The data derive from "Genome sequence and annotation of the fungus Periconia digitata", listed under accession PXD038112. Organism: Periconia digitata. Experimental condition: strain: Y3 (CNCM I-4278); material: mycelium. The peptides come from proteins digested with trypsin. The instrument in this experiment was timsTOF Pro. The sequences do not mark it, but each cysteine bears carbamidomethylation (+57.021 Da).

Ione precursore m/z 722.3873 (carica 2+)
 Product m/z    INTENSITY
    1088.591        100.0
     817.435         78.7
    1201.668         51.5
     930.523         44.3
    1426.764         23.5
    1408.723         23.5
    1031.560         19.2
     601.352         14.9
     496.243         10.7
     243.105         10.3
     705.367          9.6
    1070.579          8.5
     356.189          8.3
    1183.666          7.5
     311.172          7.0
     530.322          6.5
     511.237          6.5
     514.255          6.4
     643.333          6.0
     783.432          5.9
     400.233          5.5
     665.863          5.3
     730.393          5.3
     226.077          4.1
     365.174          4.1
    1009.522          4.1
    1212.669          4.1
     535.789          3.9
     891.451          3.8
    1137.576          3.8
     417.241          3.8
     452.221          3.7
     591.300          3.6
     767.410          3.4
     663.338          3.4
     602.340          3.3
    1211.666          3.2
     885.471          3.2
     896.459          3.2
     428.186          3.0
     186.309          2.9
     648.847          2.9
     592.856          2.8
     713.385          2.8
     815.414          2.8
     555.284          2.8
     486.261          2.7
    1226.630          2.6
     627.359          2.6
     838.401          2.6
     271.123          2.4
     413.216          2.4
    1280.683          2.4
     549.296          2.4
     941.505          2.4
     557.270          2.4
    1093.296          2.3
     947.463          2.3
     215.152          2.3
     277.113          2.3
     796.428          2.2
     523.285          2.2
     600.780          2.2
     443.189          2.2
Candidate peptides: {"NQIGTISEAIQAAK": "secure"}
Theoretical neutral mass: 1442.7729 Da
Bond coverage: 9 of 13
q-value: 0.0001
Source protein: Enolase (PDIGIT_LOCUS14994, A0A9W4XRQ3)
Protein positions: 349-362
Precursor neutral mass: 1442.760 Da
Order taken from the database: N1-Q2, E8-A9, Q11-A12, A13-K14
Annotated peaks:
1088.59  y_11
817.44  y_8
1201.67  y_12
930.52  y_9
1031.56  y_10
601.35  y_12 2+
496.24  b_5-H2O
243.11  b_2
1070.58  y_11-H2O
356.19  b_3
1183.67  y_12-H2O
530.32  y_5
514.26  b_5
730.39  y_7
226.08  b_2-NH3
1009.52  b_10-H2O
535.79  y_11-H2O 2+
1137.58  b_11-H2O
417.24  y_4
896.46  b_9-H2O
713.39  p-H2O 2+
486.26  a_5
1226.63  b_12
413.22  b_4